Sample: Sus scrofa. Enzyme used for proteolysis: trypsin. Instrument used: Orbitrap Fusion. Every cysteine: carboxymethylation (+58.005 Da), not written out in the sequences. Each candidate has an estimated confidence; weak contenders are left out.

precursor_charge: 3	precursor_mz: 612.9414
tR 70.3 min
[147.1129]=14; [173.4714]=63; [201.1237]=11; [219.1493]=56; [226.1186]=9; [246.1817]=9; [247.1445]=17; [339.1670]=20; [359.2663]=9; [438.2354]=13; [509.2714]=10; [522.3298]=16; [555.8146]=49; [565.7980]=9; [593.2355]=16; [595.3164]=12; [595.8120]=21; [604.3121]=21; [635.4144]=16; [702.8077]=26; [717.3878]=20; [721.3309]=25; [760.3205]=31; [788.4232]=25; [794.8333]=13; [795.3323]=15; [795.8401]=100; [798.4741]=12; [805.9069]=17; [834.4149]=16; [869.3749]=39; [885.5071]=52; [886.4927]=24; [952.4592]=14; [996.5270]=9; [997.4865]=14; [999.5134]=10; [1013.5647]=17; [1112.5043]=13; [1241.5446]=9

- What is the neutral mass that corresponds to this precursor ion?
  1835.802 Da, obtained as 3 × (m/z − 1.00728).

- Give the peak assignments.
  * 219.1493 = a_2
* 247.1445 = b_2
* 593.2355 = y_4
* 702.8077 = y_10++
* 721.3309 = y_5
* 760.3205 = y_11++
* 795.8401 = y_12++
* 834.4149 = y_6
* 869.3749 = y_13++
* 997.4865 = y_7
* 1112.5043 = y_8
* 1241.5446 = y_9

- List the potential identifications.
  VFADYEDYIKCQER
Chance of being right: 0.99

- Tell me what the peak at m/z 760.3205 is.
  For m/z 760.3205, the assignment is y_11++: the last 11 residues (DYEDYIKCQER), charge 2+.